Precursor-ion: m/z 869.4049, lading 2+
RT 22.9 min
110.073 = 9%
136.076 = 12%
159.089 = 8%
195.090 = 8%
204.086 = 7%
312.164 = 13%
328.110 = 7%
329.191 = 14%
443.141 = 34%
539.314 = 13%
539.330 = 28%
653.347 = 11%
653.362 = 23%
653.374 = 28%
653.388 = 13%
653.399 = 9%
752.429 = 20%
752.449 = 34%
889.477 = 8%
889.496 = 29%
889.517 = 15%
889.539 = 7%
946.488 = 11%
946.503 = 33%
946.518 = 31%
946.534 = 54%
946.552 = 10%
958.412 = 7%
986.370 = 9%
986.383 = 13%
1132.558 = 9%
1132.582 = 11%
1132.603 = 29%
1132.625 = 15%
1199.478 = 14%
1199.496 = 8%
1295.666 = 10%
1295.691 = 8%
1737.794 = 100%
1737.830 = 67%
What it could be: {"[-17.0265]-QSEDYWGHVNPIGPR": "99%"}
Molecular formula: C78H108N22O24
Monoisotopic mass: 1736.7907 Da
Matched intensity: 52%
Cleavages seen: 9 of 14
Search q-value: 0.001
Protein match: UDP-glucuronic acid decarboxylase 1 (UXS1, Q8NBZ7)
Peak labels: 329.191 is y3, 539.330 is y5, 653.374 is y6, 752.449 is y7, 889.496 is y8, 946.518 is y9, 1132.603 is y10, 1295.666 is y11, 328.110 is b3, 443.141 is b4, 986.370 is b8, 1199.478 is b10, 312.164 is y3-NH3, 1737.794 is prec, 110.073 is H immonium, 136.076 is Y immonium, 159.089 is W immonium

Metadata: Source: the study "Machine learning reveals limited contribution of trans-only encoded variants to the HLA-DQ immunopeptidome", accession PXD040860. The biological source of the sample is Homo sapiens. Sample conditions: run type: fraction series; strain: IHW09090; material: HLA-homozygous B lymphoblastoid cells; medium: RPMI with 15% fetal bovine serum and sodium pyruvate; extract: HLA-DQ-bound peptides (SPVL3 antibody affinity eluate); fraction: RP-HPLC fraction 21. The samples were not digested with a protease. The instrument in this experiment was TripleTOF 5600.